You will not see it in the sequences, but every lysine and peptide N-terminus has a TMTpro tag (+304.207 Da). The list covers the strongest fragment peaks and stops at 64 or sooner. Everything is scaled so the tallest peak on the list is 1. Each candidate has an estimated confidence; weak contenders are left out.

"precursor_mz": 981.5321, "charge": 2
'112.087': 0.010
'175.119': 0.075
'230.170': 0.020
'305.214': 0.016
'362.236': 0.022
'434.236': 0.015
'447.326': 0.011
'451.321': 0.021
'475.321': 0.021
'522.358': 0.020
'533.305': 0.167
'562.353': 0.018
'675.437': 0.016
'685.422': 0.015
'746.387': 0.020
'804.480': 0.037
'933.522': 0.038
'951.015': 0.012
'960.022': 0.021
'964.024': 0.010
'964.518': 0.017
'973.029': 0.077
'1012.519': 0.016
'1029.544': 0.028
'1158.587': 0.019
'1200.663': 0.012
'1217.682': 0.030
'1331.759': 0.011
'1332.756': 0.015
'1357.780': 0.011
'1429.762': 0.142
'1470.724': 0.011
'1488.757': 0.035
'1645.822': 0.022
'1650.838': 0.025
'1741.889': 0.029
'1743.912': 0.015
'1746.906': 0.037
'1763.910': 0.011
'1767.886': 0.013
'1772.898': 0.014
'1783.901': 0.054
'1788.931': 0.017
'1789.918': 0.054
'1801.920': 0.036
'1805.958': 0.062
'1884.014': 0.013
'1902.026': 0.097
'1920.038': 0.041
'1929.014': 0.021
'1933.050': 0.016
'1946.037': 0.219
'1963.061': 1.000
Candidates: {"GISLEEGARPDVSATR": 0.99}
Mods: only the fixed ones
Calculated mass: 1961.0503 Da
Precursor error: -0.3 ppm
Taxon: Homo sapiens
Precursor neutral mass: 1961.050 Da
Residues the ladder does not order: G7-R9, P10-D11, S13-T15
Assignments:
112.09,imm R-NH3
175.12,y1
305.21,intact tag
362.24,b1
434.24,y4
447.33,a2
475.32,b2
533.31,y5
562.35,b3
675.44,b4
804.48,b5
933.52,b6
973.03,precursor-NH3^2
1012.52,y10-NH3
1029.54,y10
1158.59,y11
1200.66,b9-NH3
1217.68,b9
1429.76,b11
1470.72,y14-NH3

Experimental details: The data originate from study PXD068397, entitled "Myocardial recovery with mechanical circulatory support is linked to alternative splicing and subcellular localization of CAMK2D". The biological source of the sample is Homo sapiens. Digest: trypsin. Recorded on Q Exactive HF-X. The software merged each recognised isotope cluster into one peak at charge 1.